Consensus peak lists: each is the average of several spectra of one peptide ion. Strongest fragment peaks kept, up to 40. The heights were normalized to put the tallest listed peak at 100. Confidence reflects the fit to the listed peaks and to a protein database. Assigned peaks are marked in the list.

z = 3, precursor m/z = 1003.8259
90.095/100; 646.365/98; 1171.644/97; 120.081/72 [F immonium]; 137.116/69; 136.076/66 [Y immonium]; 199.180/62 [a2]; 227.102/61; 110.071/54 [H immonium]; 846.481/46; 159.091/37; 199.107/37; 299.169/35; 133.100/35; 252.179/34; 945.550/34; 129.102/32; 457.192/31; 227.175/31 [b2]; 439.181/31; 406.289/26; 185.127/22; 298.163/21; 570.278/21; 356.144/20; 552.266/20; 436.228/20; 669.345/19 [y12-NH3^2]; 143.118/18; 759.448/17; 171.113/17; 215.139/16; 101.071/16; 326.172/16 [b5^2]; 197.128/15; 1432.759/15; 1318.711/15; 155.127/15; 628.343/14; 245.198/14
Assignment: LIK(mmts)YSDN(mmts)GSTLSAVNFPEVSLPLHGGR(mmts) - 60% / anything else - 40%

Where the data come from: Organism of origin: Escherichia coli. The fragments were produced by HCD.